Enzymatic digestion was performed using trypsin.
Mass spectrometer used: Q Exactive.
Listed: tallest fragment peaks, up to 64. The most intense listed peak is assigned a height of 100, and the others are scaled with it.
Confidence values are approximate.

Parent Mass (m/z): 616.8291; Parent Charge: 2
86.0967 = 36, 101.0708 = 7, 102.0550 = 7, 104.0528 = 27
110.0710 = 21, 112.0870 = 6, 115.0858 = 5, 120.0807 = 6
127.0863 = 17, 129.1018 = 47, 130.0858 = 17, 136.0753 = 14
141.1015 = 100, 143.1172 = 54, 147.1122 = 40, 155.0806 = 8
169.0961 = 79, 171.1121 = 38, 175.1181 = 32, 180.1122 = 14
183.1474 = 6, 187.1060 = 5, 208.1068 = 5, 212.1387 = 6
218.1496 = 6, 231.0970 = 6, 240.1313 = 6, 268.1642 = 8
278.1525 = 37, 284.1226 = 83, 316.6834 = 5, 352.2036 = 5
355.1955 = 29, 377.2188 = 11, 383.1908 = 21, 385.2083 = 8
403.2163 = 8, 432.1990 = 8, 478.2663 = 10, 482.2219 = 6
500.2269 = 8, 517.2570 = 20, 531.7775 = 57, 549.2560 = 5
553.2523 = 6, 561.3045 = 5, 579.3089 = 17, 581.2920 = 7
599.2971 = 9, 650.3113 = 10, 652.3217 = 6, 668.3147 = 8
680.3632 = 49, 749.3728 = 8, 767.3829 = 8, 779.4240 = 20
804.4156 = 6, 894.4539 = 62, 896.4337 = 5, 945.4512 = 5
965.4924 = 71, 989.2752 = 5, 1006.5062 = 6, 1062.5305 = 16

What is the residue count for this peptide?
Number of residues: 12.

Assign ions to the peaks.
141.1015 internal-AP-CO; 284.1226 internal-PAD; 169.0961 internal-AP; 965.4924 y9; 894.4539 y8; 531.7775 y10²⁺; 143.1172 a2; 680.3632 y6; 129.1018 y1-H2O; 147.1122 y1; 171.1121 b2; 278.1525 y2; 104.0528 immonium M; 383.1908 internal-PADV; 779.4240 y7; 579.3089 y5; 130.0858 y1-NH3; 1062.5305 y10; 377.2188 y3; 478.2663 y4; 403.2163 internal-VTTT; 268.1642 b3; 240.1313 internal-APA; 561.3045 y5-H2O

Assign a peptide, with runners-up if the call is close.
VAPADVTTTVMK [99%]